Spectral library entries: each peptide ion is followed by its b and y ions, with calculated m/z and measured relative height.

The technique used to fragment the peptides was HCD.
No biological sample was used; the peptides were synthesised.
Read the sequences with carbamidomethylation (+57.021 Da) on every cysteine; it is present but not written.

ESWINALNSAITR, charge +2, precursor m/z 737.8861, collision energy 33
959.527 1.000 <y9>
845.484 0.335 <y8>
774.447 0.325 <y7>
1072.611 0.321 <y10>
661.363 0.297 <y6>
175.119 0.176 <y1>
403.161 0.120 <b3>
547.320 0.098 <y5>
276.167 0.075 <y2>
460.288 0.039 <y4>
389.251 0.031 <y3>
1258.690 0.028 <y11>
217.082 0.025 <b2>
701.325 0.017 <b6>
630.288 0.010 <b5>

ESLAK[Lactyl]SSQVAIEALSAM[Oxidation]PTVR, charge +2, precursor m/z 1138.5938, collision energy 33
1274.677 1.000 <y12>
1090.556 0.738 <y10>
175.119 0.708 <y1>
472.288 0.623 <y4>
777.392 0.494 <y7>
1203.640 0.481 <y11>
1373.746 0.479 <y13>
961.514 0.411 <y9>
619.323 0.344 <y5>
1675.868 0.333 <y16>
330.166 0.319 <b3>
401.203 0.277 <b4>
601.319 0.257 <b5>
890.476 0.233 <y8>
1588.836 0.200 <y15>
1501.804 0.169 <y14>
690.360 0.164 <y6>
1002.510 0.162 <b9>
903.442 0.145 <b8>
602.324 0.107 <y11^2>
688.351 0.096 <b6>
217.082 0.071 <b2>

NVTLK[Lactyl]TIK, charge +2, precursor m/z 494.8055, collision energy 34
775.492 1.000 <y6>
561.361 0.305 <y4>
361.245 0.228 <y3>
674.445 0.227 <y5>
214.119 0.191 <b2>
147.113 0.176 <y1>
260.197 0.085 <y2>
315.166 0.037 <b3>
874.561 0.029 <y7>
337.726 0.017 <y5^2>

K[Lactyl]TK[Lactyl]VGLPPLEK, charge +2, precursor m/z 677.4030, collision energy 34
583.345 1.000 <y5>
753.451 0.328 <y7>
852.519 0.188 <y8>
502.287 0.163 <b3>
302.171 0.128 <b2>
486.292 0.125 <y4>
147.113 0.115 <y1>
276.155 0.108 <y2>
1052.635 0.101 <y9>
771.461 0.048 <b6>
1153.683 0.047 <y10>
696.429 0.041 <y6>
601.356 0.036 <b4>
658.377 0.027 <b5>
389.239 0.018 <y3>
434.761 0.014 <b7^2>

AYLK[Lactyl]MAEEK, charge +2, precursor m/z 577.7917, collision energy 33
807.392 1.000 <y6>
920.476 0.952 <y7>
607.276 0.793 <y5>
235.108 0.558 <b2>
476.235 0.346 <y4>
276.155 0.203 <y2>
460.742 0.147 <y7^2>
405.198 0.129 <y3>
147.113 0.129 <y1>
404.199 0.071 <y6^2>
348.192 0.069 <b3>
1083.539 0.045 <y8>
542.273 0.035 <y8^2>
548.308 0.029 <b4>
679.348 0.014 <b5>
440.218 0.008 <b7^2>
750.385 0.007 <b6>
879.428 0.007 <b7>

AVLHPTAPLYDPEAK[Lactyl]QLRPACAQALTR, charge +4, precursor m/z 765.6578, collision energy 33
690.393 1.000 <b7>
900.530 0.764 <b9>
1178.620 0.566 <b11>
421.256 0.434 <b4>
175.119 0.421 <y1>
394.227 0.207 <b8^2>
1063.594 0.187 <b10>
962.504 0.182 <b26^3>
171.113 0.092 <b2>
588.346 0.078 <y5>
880.458 0.070 <y23^3>
619.356 0.063 <b6>
460.288 0.055 <y4>
389.251 0.048 <y3>
276.167 0.040 <y2>
518.309 0.034 <b5>

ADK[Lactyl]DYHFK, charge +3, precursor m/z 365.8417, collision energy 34
294.181 1.000 <y2>
431.240 0.686 <y3>
147.113 0.665 <y1>
709.330 0.547 <y5>
594.303 0.390 <y4>
187.071 0.130 <b2>
216.124 0.121 <y3^2>
297.655 0.091 <y4^2>
387.187 0.090 <b3>
455.227 0.067 <y6^2>
355.169 0.042 <y5^2>
909.446 0.029 <y6>
502.214 0.028 <b4>
512.740 0.014 <y7^2>

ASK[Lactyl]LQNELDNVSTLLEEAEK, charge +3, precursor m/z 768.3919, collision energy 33
1019.526 1.000 <y9>
718.362 0.524 <y6>
605.278 0.345 <y5>
831.446 0.330 <y7>
359.193 0.315 <b3>
147.113 0.276 <y1>
932.494 0.259 <y8>
347.193 0.159 <y3>
843.421 0.150 <b7>
476.235 0.147 <y4>
600.335 0.123 <b5>
1185.575 0.121 <b10>

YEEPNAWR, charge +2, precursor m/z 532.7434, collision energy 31
643.331 1.000 <y5>
293.113 0.472 <b2>
772.374 0.455 <y6>
175.119 0.197 <y1>
901.416 0.189 <y7>
322.169 0.132 <y5^2>
432.235 0.127 <y3>
546.278 0.089 <y4>
422.156 0.084 <b3>
361.198 0.072 <y2>
273.643 0.008 <y4^2>
386.690 0.006 <y6^2>
519.209 0.002 <b4>

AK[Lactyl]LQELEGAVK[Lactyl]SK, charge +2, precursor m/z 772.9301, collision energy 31
272.160 1.000 <b2>
1273.700 0.434 <y11>
147.113 0.384 <y1>
790.430 0.333 <y7>
385.245 0.332 <b3>
661.388 0.324 <y6>
1160.616 0.238 <y10>
434.261 0.235 <y3>
1032.557 0.191 <y9>
533.329 0.168 <y4>
903.515 0.158 <y8>
604.366 0.100 <y5>
331.198 0.063 <y6^2>
656.361 0.051 <b11^2>
513.303 0.034 <b4>
580.812 0.020 <y10^2>
395.719 0.011 <y7^2>
884.472 0.007 <b7>
1111.599 0.006 <b10>

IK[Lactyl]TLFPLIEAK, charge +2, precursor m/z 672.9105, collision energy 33
670.413 1.000 <y6>
1031.614 0.934 <y9>
314.207 0.503 <b2>
817.482 0.466 <y7>
415.255 0.337 <b3>
930.566 0.305 <y8>
347.193 0.202 <y3>
218.150 0.188 <y2>
460.277 0.165 <y4>
147.113 0.131 <y1>
1231.730 0.110 <y10>
573.361 0.057 <y5>
675.408 0.050 <b5>
528.339 0.040 <b4>
885.544 0.030 <b7>

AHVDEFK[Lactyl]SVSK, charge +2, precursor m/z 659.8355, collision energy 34
209.103 1.000 <b2>
147.113 0.295 <y1>
308.172 0.247 <b3>
234.145 0.199 <y2>
420.245 0.155 <y4>
1011.499 0.144 <y8>
1110.568 0.128 <y9>
767.430 0.071 <y6>
423.199 0.054 <b4>
333.213 0.053 <y3>
552.241 0.051 <b5>
699.310 0.049 <b6>
624.317 0.042 <y10^2>

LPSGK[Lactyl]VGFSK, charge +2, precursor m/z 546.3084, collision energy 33
489.766 1.000 <y9^2>
881.473 0.602 <y8>
978.525 0.217 <y9>
794.441 0.192 <y7>
537.303 0.184 <y5>
438.235 0.154 <y4>
234.145 0.086 <y2>
211.144 0.067 <b2>
147.113 0.061 <y1>
737.419 0.033 <y6>
381.213 0.033 <y3>
298.176 0.018 <b3>
555.314 0.013 <b5>
711.404 0.009 <b7>
441.240 0.009 <y8^2>
654.382 0.008 <b6>
369.213 0.006 <y6^2>
858.472 0.006 <b8>
355.198 0.004 <b4>